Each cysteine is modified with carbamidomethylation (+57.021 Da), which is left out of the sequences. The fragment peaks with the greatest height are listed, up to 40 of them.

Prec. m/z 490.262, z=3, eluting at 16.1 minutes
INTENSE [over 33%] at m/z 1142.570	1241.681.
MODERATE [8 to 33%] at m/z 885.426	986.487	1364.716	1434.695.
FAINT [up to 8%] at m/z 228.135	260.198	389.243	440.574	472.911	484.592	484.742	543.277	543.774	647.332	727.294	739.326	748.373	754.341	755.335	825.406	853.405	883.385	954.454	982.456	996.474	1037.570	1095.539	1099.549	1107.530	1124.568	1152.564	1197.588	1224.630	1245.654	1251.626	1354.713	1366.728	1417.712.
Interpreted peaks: 228.135 (b2), 260.198 (y2), 389.243 (y3), 484.592 (prec-NH3+++), 484.742 (y8-H2O++), 543.277 (y9++), 647.332 (y5), 748.373 (y6), 885.426 (y7), 986.487 (y8), 1124.568 (y10-H2O), 1142.570 (y10), 1224.630 (y11-NH3), 1354.713 (y12)
Peptide: NLVGVTHTEEELK
How sure: secure, 99%
Theoretical neutral mass: 1467.7569 Da; Matched intensity: 42%; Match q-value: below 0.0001; Observed mass: 1467.764 Da

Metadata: Taxonomy: Phytophthora nicotianae. Sample conditions: material: zoospore flagella membrane fraction; time: zoospore stage; medium: V8 liquid medium, then 2% water agar for 7 days, zoospores released in water; extract: membrane-enriched (Mem-PER), SDS-PAGE gel band in-gel tryptic digest. For digestion, trypsin was used. MS/MS acquired on timsTOF Pro.